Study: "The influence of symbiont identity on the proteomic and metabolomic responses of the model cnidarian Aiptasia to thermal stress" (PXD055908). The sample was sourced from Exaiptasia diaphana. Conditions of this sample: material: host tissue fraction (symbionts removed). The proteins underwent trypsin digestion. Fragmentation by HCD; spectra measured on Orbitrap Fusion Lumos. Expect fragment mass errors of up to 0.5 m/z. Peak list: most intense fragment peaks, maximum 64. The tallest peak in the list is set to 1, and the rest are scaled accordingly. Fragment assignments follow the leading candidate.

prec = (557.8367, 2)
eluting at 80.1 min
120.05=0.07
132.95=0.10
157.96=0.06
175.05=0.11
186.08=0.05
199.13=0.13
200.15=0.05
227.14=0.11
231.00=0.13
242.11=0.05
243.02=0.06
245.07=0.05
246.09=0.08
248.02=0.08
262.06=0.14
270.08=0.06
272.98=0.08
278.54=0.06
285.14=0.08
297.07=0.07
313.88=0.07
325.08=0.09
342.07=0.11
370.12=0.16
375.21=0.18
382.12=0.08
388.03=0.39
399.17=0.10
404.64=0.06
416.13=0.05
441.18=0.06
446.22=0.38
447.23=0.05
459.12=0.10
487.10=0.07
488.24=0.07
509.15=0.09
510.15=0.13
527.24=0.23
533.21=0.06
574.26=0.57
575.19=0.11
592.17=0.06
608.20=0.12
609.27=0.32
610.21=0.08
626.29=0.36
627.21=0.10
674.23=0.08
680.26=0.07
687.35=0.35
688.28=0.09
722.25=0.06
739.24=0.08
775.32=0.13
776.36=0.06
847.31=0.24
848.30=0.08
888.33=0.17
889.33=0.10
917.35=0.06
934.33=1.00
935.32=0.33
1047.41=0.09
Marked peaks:
mz,ion
175.05,y1 +R
246.09,y2 +A
375.21,y3 +E
488.24,y4 +L
674.23,y5 +W
775.32,y6 +T
388.03,y6²⁺
888.33,y7 +L
227.14,b2 +LL
441.18,b4 +LT
157.96,y1-NH3
609.27,b5-H2O
199.13,a2
610.21,b5-H2O+i
776.36,y6+i
889.33,y7+i
First choice: LLLTWLEAR - firm
Modified residues: none | Calculated monoisotopic mass: 1113.6546 Da | Error: +3.8 ppm | Backbone bonds with an ion: 7 of 8 | Protein's organism: Exaiptasia diaphana | Order taken from the database: none